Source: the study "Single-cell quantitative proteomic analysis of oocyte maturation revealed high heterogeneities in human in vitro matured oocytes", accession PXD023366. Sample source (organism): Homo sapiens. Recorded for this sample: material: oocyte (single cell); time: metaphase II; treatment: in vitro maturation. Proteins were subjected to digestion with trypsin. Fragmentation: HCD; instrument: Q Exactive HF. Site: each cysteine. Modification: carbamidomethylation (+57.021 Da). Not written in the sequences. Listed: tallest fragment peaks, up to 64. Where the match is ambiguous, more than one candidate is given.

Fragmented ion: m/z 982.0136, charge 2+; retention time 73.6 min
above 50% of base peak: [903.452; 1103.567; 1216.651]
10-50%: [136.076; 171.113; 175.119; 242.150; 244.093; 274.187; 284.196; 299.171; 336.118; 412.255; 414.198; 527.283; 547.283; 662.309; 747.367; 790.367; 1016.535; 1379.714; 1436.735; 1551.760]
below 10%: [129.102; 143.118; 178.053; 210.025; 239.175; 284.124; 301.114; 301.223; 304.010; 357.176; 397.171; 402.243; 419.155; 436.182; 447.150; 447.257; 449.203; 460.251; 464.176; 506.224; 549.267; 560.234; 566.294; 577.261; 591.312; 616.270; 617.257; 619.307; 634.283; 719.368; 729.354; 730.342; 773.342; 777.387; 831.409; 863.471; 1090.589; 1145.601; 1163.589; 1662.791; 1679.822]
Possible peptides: {"IGIQDGYLSLLQDSGEVR": 0.99}
Molecular formula: C85H139N23O30
Calculated mass: 1962.0058 Da
Intensity explained: 82%
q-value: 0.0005
Protein: Eukaryotic translation initiation factor 5A-1 (EIF5A, P63241)
Organism: Homo sapiens
Measured neutral mass: 1962.013 Da
Peak labels:
ion	m/z
y10	1103.567
y11	1216.651
y8	903.452
y5	547.283
y7	790.367
y14	1551.760
y13	1436.735
y9	1016.535
y6	662.309
y2	274.187
y1	175.119
y12	1379.714
int. QD	244.093
b2	171.113
int. IQ	242.150
int. DGY	336.118
imm(Y)	136.076
b7	747.367
b3	284.196
int. GIQ	299.171
b5	527.283
b4	412.255
int. GIQD	414.198
int. QDG	301.114
b7-H2O	729.354
int. QDGY	464.176
y4	460.251
int. DGYL	449.203
a7	719.368
y15	1679.822
b6-H2O	566.294
y15-NH3	1662.791
int. IQD	357.176
a2	143.118
y7-NH3	773.342
y15-H2O++	831.409
b7-NH3	730.342